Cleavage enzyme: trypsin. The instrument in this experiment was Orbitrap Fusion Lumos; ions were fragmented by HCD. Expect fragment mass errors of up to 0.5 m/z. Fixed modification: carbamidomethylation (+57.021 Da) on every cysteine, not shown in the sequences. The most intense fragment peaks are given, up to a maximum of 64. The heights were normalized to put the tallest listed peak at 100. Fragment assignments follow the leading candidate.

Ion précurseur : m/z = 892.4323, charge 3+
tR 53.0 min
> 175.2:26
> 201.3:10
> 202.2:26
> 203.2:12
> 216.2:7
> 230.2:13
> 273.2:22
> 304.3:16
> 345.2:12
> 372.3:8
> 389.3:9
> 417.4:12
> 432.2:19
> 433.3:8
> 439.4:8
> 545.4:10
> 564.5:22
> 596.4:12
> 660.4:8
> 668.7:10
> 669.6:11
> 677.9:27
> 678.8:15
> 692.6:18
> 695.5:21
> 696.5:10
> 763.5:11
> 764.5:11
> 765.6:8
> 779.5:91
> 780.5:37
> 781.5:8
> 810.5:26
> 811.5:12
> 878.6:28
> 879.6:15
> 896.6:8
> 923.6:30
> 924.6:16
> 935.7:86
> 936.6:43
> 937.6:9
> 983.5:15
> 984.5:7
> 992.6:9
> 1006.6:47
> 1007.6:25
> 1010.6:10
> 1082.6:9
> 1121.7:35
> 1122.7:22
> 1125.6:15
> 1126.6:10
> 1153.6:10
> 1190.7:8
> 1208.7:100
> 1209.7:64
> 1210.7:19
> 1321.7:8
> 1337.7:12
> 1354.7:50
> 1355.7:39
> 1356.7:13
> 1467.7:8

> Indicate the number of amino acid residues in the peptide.
It has 25 residues.

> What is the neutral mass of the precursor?
2674.275 Da = 3 × (m/z − 1.00728).

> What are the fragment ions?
{"y1 +R": 175.2, "y2 +E": 304.3, "y3 +I": 417.4, "y4 +F": 564.5, "y5 +Q": 692.6, "y6 +S": 779.5, "y7 +V": 878.6, "y8 +G": 935.7, "y9 +A": 1006.6, "y10 +D": 1121.7, "y11 +S": 1208.7, "y12 +I": 1321.7, "b2 +NS": 202.2, "b3 +A": 273.2, "b4 +V": 372.3, "b5^2 +S": 230.2, "b6 +H": 596.4, "b7 +V": 695.5, "b8 +D": 810.5, "b9 +L": 923.6, "b10 +S": 1010.6, "b11 +D": 1125.6, "b13 +ND": 1354.7, "b13^2": 677.9, "b14 +I": 1467.7, "y11-H2O": 1190.7, "b13-NH3": 1337.7, "b20-H2O^2": 983.5, "b20^2 or b10-H2O": 992.6, "b7+i": 696.5, "y6+i": 780.5, "b8+i": 811.5, "y7+i": 879.6, "b9+i": 924.6, "y8+i": 936.6, "y9+i": 1007.6, "y10+i": 1122.7, "b11+i": 1126.6, "y11+i": 1209.7, "b13+i": 1355.7}

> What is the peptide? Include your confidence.
NSAVSHVDLSDNDISDAGVSQFIER - very high